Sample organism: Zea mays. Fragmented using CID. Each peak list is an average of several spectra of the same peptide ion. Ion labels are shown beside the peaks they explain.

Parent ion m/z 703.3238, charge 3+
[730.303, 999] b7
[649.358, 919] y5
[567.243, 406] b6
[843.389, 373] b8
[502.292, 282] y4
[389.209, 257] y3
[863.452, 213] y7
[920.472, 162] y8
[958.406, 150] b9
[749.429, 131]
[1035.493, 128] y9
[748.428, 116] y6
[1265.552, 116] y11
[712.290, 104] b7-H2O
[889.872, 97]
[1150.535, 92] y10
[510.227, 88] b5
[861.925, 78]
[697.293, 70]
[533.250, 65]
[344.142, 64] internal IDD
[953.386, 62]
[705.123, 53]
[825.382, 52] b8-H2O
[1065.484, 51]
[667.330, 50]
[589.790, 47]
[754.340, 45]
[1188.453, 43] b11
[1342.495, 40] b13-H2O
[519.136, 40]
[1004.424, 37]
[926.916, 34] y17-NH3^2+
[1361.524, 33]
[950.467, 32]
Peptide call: HTGDVGYIDDDGDVFIVDR, near certain
Modifications: none
Chemical formula: C91H134N24O34
Monoisotopic mass: 2106.9494 Da
Matched intensity: 84%
Bond coverage: 12 of 18
Order not shown by the fragments: H1-V5, V17-R19